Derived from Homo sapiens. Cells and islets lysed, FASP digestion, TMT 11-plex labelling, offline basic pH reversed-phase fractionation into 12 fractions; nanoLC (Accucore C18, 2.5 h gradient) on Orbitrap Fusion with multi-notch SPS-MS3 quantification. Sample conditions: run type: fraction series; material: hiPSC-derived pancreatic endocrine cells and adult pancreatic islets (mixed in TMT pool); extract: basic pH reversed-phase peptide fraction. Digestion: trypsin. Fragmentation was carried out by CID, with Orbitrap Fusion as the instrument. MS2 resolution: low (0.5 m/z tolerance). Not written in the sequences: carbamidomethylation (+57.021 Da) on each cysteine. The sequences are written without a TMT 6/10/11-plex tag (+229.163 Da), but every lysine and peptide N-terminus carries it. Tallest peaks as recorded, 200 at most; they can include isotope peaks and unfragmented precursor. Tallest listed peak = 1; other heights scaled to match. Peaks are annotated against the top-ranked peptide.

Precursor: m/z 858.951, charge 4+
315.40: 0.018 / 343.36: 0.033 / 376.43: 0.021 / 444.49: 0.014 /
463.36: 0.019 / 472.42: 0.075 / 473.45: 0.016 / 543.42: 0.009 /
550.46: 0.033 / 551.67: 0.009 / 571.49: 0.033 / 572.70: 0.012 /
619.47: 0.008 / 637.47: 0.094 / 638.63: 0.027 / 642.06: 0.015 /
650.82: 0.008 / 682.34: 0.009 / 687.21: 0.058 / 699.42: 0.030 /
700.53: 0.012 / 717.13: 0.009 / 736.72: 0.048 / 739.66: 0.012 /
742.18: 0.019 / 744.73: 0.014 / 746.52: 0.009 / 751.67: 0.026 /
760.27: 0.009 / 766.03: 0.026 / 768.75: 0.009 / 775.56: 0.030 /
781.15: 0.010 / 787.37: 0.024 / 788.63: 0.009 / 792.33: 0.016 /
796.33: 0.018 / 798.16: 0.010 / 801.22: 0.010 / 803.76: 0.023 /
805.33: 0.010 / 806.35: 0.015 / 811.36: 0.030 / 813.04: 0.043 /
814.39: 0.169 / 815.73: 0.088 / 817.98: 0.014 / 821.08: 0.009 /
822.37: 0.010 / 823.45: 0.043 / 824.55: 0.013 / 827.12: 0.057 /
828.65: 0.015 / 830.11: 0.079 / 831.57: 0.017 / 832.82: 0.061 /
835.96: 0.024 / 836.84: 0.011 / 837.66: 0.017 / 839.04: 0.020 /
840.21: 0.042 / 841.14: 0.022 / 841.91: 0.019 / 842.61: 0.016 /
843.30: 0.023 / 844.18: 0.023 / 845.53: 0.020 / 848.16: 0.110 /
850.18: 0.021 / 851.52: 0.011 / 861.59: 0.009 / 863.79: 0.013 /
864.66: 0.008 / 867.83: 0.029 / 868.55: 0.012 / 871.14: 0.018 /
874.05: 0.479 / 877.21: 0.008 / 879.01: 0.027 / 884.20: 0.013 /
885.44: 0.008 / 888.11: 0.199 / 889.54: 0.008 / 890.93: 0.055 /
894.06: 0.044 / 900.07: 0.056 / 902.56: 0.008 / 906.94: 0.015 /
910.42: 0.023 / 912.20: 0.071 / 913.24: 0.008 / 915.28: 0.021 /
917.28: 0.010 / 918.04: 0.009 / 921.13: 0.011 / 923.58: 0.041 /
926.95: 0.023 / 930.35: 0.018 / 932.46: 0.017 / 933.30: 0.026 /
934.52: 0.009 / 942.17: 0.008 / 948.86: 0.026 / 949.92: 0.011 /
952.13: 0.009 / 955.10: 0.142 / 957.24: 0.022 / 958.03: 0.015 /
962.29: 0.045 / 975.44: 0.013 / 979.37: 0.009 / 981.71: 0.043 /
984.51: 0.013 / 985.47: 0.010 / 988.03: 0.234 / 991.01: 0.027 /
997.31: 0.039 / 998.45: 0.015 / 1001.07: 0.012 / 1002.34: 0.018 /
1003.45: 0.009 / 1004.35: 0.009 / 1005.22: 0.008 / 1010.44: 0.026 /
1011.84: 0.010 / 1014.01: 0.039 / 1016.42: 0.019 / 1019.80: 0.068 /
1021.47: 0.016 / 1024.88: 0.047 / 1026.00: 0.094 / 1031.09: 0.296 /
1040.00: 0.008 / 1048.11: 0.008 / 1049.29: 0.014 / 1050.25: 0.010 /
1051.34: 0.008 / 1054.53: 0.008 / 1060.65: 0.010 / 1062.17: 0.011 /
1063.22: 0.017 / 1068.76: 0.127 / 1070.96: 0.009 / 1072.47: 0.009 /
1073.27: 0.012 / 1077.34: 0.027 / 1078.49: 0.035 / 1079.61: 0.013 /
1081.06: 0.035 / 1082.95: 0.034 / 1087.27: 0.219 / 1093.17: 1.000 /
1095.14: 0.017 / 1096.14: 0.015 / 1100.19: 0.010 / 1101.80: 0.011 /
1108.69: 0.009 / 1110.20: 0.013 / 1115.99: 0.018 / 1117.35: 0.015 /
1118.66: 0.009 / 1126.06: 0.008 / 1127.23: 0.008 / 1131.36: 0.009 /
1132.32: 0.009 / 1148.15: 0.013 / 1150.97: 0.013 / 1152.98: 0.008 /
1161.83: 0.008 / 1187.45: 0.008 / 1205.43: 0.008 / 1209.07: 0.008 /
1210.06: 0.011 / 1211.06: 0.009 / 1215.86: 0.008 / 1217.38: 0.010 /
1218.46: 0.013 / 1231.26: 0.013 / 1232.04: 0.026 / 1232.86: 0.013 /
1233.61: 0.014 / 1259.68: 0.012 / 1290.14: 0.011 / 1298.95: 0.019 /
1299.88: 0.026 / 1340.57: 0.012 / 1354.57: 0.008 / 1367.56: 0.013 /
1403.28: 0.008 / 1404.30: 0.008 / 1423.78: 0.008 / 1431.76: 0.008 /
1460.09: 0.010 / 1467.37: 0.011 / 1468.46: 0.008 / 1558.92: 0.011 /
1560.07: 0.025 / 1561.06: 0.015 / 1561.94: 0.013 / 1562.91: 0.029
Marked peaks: -
Candidate sequences: none found